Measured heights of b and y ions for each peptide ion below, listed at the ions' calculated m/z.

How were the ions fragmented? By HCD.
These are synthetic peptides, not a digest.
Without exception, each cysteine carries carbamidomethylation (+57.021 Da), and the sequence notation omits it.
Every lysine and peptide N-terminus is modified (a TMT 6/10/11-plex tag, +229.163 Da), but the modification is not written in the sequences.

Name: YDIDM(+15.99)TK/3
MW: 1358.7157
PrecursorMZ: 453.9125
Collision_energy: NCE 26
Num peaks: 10
239.165 1 y2++
312.683 10 y3++
370.197 6 y4++
376.276 48 y1
477.323 55 y2
508.260 100 b2
621.345 39 b3
624.359 13 y3
736.371 35 b4
739.386 9 y4

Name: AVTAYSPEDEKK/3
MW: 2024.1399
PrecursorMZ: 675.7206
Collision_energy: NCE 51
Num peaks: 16
301.207 100 b1
367.270 2 y2++
376.276 26 y1
400.276 52 b2
431.792 4 y3++
489.305 1 y4++
501.323 61 b3
572.361 40 b4
602.353 2 y6++
733.534 4 y2
735.424 10 b5
822.456 5 b6
862.576 3 y3
977.603 1 y4
1163.578 1 b9
1203.698 2 y6

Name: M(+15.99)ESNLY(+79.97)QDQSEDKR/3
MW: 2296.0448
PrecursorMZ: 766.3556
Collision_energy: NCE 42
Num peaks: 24
175.119 25 y1
266.692 100 y2++
324.206 10 y3++
377.206 4 b1
388.727 2 y4++
432.243 6 y5++
496.272 39 y6++
506.248 4 b2
532.377 34 y2
553.786 6 y7++
593.280 1 b3
617.815 4 y8++
647.404 3 y3
707.323 8 b4
795.872 2 y10++
820.407 4 b5
852.893 3 y11++
863.478 4 y5
896.409 3 y12++
960.931 2 y13++
991.537 6 y6
1106.564 3 y7
1234.623 2 y8
1477.652 1 y9

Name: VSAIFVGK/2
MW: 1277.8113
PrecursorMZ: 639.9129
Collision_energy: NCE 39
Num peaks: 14
329.239 78 b1
376.276 31 y1
416.271 50 b2
433.297 100 y2
487.308 93 b3
532.366 54 y3
600.392 83 b4
679.434 83 y4
747.460 61 b5
792.518 26 y5
846.529 31 b6
863.555 15 y6
903.550 10 b7
950.587 59 y7

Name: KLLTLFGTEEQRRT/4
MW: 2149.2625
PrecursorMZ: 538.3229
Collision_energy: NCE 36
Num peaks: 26
120.066 2 y1
216.638 1 y3++
276.167 5 y2
280.667 74 y4++
294.218 27 b1++
345.188 35 y5++
350.760 28 b2++
407.302 37 b3++
409.709 3 y6++
457.826 53 b4++
460.233 2 y7++
488.744 8 y8++
514.368 100 b5++
562.278 11 y9++
587.428 4 b1
587.902 30 b6++
616.413 46 b7++
618.820 16 y10++
625.708 8 b12+++
666.936 17 b8++
669.344 24 y11++
725.886 11 y12++
731.458 19 b9++
782.428 10 y13++
795.979 16 b10++
914.644 2 b4

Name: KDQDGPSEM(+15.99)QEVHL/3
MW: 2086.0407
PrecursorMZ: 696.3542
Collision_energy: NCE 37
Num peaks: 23
269.161 100 y2
294.218 2 b1++
351.731 43 b2++
368.229 11 y3
415.760 6 b3++
473.274 79 b4++
497.272 2 y4
501.785 19 b5++
550.311 7 b6++
587.428 4 b1
593.827 23 b7++
625.330 2 y5
658.348 78 b8++
702.455 11 b2
731.866 25 b9++
795.895 14 b10++
830.514 2 b3
860.417 28 b11++
909.951 7 b12++
945.541 17 b4
1002.562 4 b5
1142.515 1 y10
1315.689 2 b8

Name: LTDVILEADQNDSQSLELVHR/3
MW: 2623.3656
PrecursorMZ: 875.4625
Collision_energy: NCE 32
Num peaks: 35
175.119 22 y1
312.178 36 y2
343.254 9 b1
411.246 22 y3
427.248 2 y7++
444.302 3 b2
524.330 22 y4
534.793 6 y9++
559.329 22 b3
592.307 3 y10++
649.328 4 y11++
653.373 24 y5
658.397 53 b4
766.457 15 y6
770.871 6 y13++
771.481 100 b5
806.390 6 y14++
853.489 50 y7
884.565 49 b6
927.453 2 y16++
981.548 14 y8
1013.608 42 b7
1033.529 4 y18++
1068.580 27 y9
1084.645 21 b8
1183.607 25 y10
1199.672 25 b9
1225.634 3 b20++
1297.650 20 y11
1327.731 6 b10
1425.708 6 y12
1540.735 8 y13
1556.801 3 b12
1611.772 4 y14
1740.815 3 y15

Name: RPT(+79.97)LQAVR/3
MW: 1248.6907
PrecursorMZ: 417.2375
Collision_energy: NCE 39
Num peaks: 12
175.119 100 y1
193.639 29 b1++
242.166 15 b2++
274.187 17 y2
332.673 3 b3++
345.224 63 y3
386.271 8 b1
389.215 2 b4++
453.244 18 b5++
473.283 73 y4
483.324 2 b2
586.367 35 y5

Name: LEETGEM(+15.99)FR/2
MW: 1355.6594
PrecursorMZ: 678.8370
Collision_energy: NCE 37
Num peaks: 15
175.119 71 y1
322.187 28 y2
343.254 44 b1
469.223 5 y3
472.297 47 b2
601.339 46 b3
655.287 1 y5
702.387 29 b4
756.334 5 y6
759.409 46 b5
885.377 3 y7
888.451 100 b6
1014.420 5 y8
1035.487 8 b7
1182.555 3 b8

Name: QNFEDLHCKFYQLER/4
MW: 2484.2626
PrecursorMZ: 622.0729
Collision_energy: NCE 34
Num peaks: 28
120.081 26 immonium F
175.119 28 y1
358.229 11 b1
417.246 3 y3
472.272 25 b2
503.933 45 y9+++
541.627 35 y10+++
544.285 14 b9+++
545.304 9 y4
557.280 11 b7++
579.970 5 y11+++
593.308 11 b10+++
606.851 35 y7++
619.340 16 b3
637.295 5 b8++
647.662 4 b11+++
686.866 100 y8++
690.349 4 b12+++
708.367 11 y5
728.043 3 b13+++
748.383 9 b4
755.395 42 y9++
771.058 6 b14+++
811.937 7 y10++
863.410 69 b5
869.451 14 y11++
933.972 3 y12++
976.494 19 b6

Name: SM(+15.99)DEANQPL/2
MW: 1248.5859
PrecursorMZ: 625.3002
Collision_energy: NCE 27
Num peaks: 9
132.102 2 y1
229.155 100 y2
357.213 2 y3
464.238 2 b2
579.265 3 b3
708.307 11 b4
779.344 13 b5
893.387 14 b6
1021.446 63 b7